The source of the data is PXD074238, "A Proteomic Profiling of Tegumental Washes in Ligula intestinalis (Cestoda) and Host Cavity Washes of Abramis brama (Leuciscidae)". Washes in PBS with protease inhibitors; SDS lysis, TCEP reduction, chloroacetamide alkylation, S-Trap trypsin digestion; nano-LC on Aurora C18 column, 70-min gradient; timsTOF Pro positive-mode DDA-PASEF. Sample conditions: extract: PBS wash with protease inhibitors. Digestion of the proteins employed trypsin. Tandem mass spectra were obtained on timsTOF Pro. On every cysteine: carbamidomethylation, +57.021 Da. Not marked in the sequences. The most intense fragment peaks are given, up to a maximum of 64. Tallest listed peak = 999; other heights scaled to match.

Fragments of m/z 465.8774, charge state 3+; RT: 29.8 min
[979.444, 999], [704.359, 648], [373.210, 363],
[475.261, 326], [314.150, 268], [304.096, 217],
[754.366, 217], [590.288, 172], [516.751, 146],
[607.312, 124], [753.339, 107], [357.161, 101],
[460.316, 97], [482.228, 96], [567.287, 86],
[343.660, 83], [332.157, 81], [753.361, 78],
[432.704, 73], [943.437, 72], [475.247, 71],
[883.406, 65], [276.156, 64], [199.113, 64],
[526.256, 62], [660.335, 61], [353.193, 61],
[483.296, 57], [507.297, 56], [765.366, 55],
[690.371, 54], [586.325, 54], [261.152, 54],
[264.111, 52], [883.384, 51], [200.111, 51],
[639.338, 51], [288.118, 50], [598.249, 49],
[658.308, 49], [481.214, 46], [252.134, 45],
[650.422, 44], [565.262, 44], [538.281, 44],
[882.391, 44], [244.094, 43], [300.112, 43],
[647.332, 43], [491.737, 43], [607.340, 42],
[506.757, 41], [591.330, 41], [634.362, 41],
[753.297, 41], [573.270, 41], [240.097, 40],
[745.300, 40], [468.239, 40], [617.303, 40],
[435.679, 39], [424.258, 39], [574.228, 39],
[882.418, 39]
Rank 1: GMDIPEYDGKDR, 99%
Theoretical neutral mass: 1394.6136 Da
Error: -2.3 ppm
Explained intensity: 27%
Bonds covered: 5 of 11
Measured neutral mass: 1394.610 Da
Residues whose order the peaks leave open: G1-D3, E6-Y7, G9-R12
Peak annotations:
m/z 304.096: b_3
m/z 475.261: y_4
m/z 590.288: y_5
m/z 882.391: y_7
m/z 979.444: y_8